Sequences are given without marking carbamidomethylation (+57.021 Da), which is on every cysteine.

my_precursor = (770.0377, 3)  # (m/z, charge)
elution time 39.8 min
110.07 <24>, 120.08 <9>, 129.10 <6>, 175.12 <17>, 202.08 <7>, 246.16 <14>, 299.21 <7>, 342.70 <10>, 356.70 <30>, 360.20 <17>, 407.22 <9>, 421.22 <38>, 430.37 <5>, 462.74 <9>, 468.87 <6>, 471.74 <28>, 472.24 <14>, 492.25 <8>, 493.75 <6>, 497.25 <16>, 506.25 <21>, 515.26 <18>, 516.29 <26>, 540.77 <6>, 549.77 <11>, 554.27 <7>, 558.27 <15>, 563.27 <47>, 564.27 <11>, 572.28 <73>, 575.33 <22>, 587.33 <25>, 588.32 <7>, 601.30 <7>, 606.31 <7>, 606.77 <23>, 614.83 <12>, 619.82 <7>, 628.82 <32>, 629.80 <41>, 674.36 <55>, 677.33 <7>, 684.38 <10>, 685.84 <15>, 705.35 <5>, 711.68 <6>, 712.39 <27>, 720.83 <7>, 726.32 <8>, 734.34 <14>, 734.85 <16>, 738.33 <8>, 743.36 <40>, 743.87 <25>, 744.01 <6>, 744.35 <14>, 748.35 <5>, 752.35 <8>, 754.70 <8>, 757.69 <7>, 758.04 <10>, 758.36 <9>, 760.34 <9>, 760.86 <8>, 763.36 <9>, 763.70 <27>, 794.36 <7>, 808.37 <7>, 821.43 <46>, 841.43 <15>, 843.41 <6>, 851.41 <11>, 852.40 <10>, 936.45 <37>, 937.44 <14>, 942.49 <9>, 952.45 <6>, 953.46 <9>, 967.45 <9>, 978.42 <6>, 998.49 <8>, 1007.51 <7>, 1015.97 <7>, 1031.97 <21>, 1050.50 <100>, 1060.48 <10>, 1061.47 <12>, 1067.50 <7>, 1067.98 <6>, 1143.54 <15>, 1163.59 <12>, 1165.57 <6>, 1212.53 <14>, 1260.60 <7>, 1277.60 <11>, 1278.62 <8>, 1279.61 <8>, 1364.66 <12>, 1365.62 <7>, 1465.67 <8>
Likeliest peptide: LSREDRWAEDQALYAEEAR - fairly high, 90%
Molecular formula: C98H150N30O35 | Calculated monoisotopic mass: 2307.0880 Da | Error: +1.4 ppm | Explained intensity: 19% | Cleavages seen: 8 of 18 | From protein: Synemin (Synm, Q70IV5) | Position in protein: 47-65 | Protein's organism: Mus musculus
Labelled peaks: b9 2+ (572.28) | b9-H2O 2+ (563.27) | b10 2+ (629.80) | b17 2+ (1031.97) | y1 (175.12) | b9 (1143.54) | y2 (246.16) | b7 2+ (472.24) | y7 (851.41) | b16 2+ (967.45) | b18 2+ (1067.50) | b5 (601.30) | y12 (1365.62) | b12-NH3 2+ (720.83) | y10 (1165.57)
Likely also present: RLTGFHETSNINDFSAGVANR (3+, m/z 769.38): y3 (360.20) | y5 (516.29) | y6 (587.33) | y7 (674.36) | b6 (712.39) | y8 (821.43) | b7 (841.43) | y9 (936.45) | y10 (1050.50)

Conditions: Species listed for the study: Homo sapiens and Mus musculus. Sample details: strain: C57BL/6; material: cerebellum; genotype: wild type; extract: whole tissue lysate (8 M urea); method: Orbitrap Exploris 480. The protease here was trypsin. Fragmentation was done with HCD.